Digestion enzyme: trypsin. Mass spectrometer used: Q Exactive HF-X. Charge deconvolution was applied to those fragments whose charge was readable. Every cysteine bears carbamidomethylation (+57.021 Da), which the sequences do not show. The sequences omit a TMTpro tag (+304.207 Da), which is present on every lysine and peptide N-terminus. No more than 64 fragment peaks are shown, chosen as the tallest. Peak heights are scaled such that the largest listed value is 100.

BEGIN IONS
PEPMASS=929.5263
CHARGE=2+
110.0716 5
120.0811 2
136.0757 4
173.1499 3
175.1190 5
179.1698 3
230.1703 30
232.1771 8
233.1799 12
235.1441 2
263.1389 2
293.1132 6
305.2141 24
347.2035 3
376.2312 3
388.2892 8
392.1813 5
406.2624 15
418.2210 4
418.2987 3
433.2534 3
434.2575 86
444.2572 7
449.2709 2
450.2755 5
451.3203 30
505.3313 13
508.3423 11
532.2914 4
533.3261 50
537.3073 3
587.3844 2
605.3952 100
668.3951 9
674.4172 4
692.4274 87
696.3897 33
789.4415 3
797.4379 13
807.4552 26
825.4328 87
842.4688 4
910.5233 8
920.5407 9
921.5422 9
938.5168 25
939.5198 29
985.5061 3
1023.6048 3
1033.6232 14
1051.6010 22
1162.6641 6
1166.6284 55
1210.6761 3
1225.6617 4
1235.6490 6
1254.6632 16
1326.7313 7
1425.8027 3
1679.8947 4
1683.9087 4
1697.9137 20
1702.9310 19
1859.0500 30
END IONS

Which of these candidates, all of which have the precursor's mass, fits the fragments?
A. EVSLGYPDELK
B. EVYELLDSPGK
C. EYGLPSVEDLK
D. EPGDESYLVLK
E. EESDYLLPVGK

Answer: B
How many b and y ions does each candidate match? 3 for A, 15 for B, 2 for C, 2 for D and 3 for E.

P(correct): 0.99
Peak identities:
605.40	y3
692.43	y4
825.43	b4
434.26	b1
1166.63	b7
533.33	b2
696.39	b3
451.32	y1
939.52	b5 isotope
807.46	y5
938.52	b5
305.21	intact tag
1051.60	b6
406.26	a1
1033.62	y7
797.44	a4
505.33	a2
508.34	y2
668.40	a3
921.54	y6 isotope
920.54	y6
910.52	a5
1162.66	y8
1235.65	b8-H2O
293.11	int YE
392.18	int VYE
136.08	Imm-Y
674.42	y4-H2O
789.44	y5-H2O
1023.60	a6
263.14	int VY
587.38	y3-H2O
235.14	int VY-CO